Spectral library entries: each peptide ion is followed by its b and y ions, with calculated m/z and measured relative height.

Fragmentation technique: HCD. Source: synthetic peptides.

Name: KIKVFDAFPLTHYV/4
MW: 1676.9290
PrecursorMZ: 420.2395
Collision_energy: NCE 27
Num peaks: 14
118.086 146 y1+
242.186 133 b2+
281.150 123 y2+
365.200 362 y6++
366.226 127 b6++
401.745 459 b7++
418.208 364 y3+
475.279 639 b8++
519.256 999 y4+
616.418 191 b5+
632.340 336 y5+
729.393 299 y6+
802.482 397 b7+
949.551 186 b8+

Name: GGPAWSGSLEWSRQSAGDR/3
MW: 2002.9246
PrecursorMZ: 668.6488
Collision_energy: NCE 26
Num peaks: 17
175.119 31 y1+
212.103 107 b3+
283.140 118 b4+
438.718 7 y8++
469.219 115 b5+
531.757 29 y9++
556.251 36 b6+
596.279 24 y10++
633.295 18 y6+
652.821 20 y11++
696.337 43 y12++
724.847 331 y13++
768.363 999 y14++
793.871 6 b15++
861.403 840 y15++
896.922 163 y16++
945.448 26 y17++

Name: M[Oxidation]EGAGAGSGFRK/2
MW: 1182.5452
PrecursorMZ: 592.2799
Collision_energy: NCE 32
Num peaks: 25
147.113 25 y1+
277.085 557 b2+
303.214 41 y2+
326.182 19 y6++
334.107 438 b3+
361.701 25 y7++
390.212 85 y8++
405.144 172 b4+
425.730 45 y9++
450.282 25 y3+
454.241 251 y10++
462.165 50 b5+
507.304 116 y4+
518.762 64 y11++
519.227 28 b11++
533.202 36 b6+
590.224 7 b7+
594.336 142 y5+
651.357 693 y6+
677.256 5 b8+
722.394 279 y7+
779.416 999 y8+
850.453 300 y9+
907.474 898 y10+
1036.517 136 y11+

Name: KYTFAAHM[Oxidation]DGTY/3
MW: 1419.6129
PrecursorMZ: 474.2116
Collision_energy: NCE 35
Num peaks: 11
182.081 999 y1+
283.129 42 y2+
292.166 97 b2+
393.213 43 b3+
410.211 90 b7++
483.729 36 b8++
540.282 37 b4+
541.242 59 b9++
569.753 59 b10++
620.277 16 b11++
819.415 29 b7+

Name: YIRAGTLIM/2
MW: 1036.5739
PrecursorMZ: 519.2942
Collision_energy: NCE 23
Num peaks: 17
150.058 454 y1+
263.142 211 y2+
277.155 24 b2+
331.685 3 b6++
376.226 6 y3+
388.227 167 b7++
433.256 31 b3+
444.769 227 b8++
477.274 2 y4+
504.293 5 b4+
561.314 5 b5+
605.333 7 y6+
662.362 63 b6+
761.434 71 y7+
775.446 999 b7+
874.518 6 y8+
888.530 676 b8+

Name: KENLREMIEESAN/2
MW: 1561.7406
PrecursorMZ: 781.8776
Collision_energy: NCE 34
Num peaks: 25
133.061 999 y1+
204.098 348 y2+
258.145 86 b2+
291.130 100 y3+
385.711 27 b6++
420.173 44 y4+
451.232 156 b7++
485.272 42 b4+
507.774 234 b8++
572.295 446 b9++
636.816 497 b10++
641.373 91 b5+
680.332 410 b11++
715.851 167 b12++
770.416 121 b6+
901.456 334 b7+
1014.540 350 b8+
1078.483 50 y9+
1143.583 406 b9+
1191.567 24 y10+
1272.625 252 b10+
1305.610 78 y11+
1359.657 70 b11+
1430.694 27 b12+
1434.653 36 y12+

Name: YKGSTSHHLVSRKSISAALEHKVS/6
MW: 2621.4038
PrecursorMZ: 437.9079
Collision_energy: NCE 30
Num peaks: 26
106.050 775 y1+
205.118 149 y2+
235.640 378 y4++
292.166 304 b2+
300.161 168 y5++
333.213 539 y3+
349.187 46 b3+
356.703 347 y6++
381.182 65 b7++
392.222 503 y7++
423.910 55 y12+++
427.740 319 y8++
436.219 131 b4+
449.712 91 b8++
470.272 999 y4+
471.256 455 y9++
504.955 141 y14+++
506.254 142 b9++
537.977 166 y15+++
575.672 141 y16+++
599.315 603 y5+
621.358 190 y17+++
712.399 261 y6+
713.412 113 y13++
761.358 143 b7+
783.436 168 y7+

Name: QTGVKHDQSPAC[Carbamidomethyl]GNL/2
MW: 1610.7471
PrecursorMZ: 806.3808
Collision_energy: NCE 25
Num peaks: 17
230.114 98 b2+
463.197 280 y4+
575.286 94 b11++
631.287 999 y6+
655.301 259 b12++
683.812 217 b13++
691.828 87 y13++
718.319 343 y7+
740.833 457 b14++
766.384 148 b7+
846.377 140 y8+
894.443 110 b8+
981.475 214 b9+
1098.463 158 y10+
1149.565 111 b11+
1226.558 153 y11+
1382.648 96 y13+

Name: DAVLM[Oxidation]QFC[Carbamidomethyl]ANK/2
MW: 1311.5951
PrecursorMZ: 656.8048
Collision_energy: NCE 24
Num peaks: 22
147.113 105 y1+
187.071 404 b2+
261.156 166 y2+
286.140 845 b3+
332.193 209 y3+
399.224 184 b4+
457.697 135 y7++
492.223 301 y4+
514.239 698 y8++
546.259 144 b5+
563.773 446 y9++
599.291 32 y10++
639.292 300 y5+
674.318 83 b6+
767.350 499 y6+
821.386 114 b7+
914.386 944 y7+
981.417 78 b8+
1027.470 999 y8+
1052.454 51 b9+
1126.538 78 y9+
1166.497 37 b10+